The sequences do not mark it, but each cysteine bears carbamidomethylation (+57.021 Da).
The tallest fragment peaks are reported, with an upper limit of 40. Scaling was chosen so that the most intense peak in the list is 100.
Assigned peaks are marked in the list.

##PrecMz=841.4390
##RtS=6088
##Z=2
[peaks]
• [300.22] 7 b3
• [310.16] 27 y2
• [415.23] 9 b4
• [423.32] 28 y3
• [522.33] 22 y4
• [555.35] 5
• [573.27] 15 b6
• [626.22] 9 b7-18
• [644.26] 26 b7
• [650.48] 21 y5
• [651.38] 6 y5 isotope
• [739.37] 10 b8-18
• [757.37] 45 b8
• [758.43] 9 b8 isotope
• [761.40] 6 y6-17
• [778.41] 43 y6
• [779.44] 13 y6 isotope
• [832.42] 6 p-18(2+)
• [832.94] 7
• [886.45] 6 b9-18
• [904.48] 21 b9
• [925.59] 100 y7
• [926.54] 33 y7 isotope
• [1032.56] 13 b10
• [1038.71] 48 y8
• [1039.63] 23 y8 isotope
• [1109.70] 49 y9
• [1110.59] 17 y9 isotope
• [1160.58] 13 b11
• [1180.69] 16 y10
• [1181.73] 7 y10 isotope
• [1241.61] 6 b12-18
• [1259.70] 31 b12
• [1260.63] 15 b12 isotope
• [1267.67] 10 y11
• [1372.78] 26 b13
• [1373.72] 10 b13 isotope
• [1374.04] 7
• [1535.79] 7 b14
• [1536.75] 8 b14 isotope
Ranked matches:
1. LADDSAALFQQVIYK - 0.99
Calculated mass: 1680.8723 Da
Mass error: -5.3 ppm
Bond coverage: 12 of 14
Organism: Prymnesium parvum
Precursor neutral mass: 1680.863 Da

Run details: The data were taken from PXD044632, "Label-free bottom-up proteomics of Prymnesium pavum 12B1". The sample analysed here came from Prymnesium parvum. Experimental condition: strain: 12B1; material: lyophilized cell pellet; extract: tryptic peptides (urea/SDS lysate). The proteins had been digested by trypsin. The instrument was Orbitrap Fusion, and the fragmentation method was CID. Fragments were measured at unit resolution, so match them within 0.5 m/z.